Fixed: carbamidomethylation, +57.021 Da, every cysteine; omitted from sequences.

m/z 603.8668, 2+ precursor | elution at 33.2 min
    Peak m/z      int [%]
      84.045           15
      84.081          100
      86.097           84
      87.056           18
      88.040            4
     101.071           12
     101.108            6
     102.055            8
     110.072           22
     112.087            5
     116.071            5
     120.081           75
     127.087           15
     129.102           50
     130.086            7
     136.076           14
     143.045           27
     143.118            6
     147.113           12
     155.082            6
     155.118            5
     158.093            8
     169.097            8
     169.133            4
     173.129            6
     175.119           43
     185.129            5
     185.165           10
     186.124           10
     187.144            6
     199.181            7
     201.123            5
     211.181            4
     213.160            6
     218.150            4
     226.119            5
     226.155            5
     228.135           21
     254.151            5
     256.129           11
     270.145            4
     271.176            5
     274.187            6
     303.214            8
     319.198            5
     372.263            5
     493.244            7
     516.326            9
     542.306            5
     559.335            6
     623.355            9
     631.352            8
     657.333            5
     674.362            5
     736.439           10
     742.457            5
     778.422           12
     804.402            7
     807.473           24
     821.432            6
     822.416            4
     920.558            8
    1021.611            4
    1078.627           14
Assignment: KGTIALATYLR (confidence 0.99)
Modified residues: none
Chemical formula: C55H95N15O15
Theoretical neutral mass: 1205.7132 Da
Error: +4.8 ppm
Intensity explained: 42%
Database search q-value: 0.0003
Residues whose order the peaks leave open: A7-L10
Peak assignments:
* 84.081 = imm K-NH3
* 86.097 = imm L/I
* 101.108 = a1
* 112.087 = imm R-NH3
* 136.076 = imm Y
* 158.093 = y1-NH3
* 169.097 = b2-NH3
* 175.119 = y1
* 186.124 = b2
* 270.145 = b3-NH3
* 271.176 = y2-NH3
* 623.355 = y5
* 736.439 = y6
* 807.473 = y7
* 920.558 = y8
* 1021.611 = y9
* 1078.627 = y10

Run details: The digest was prepared with trypsin. Acquired with HCD fragmentation.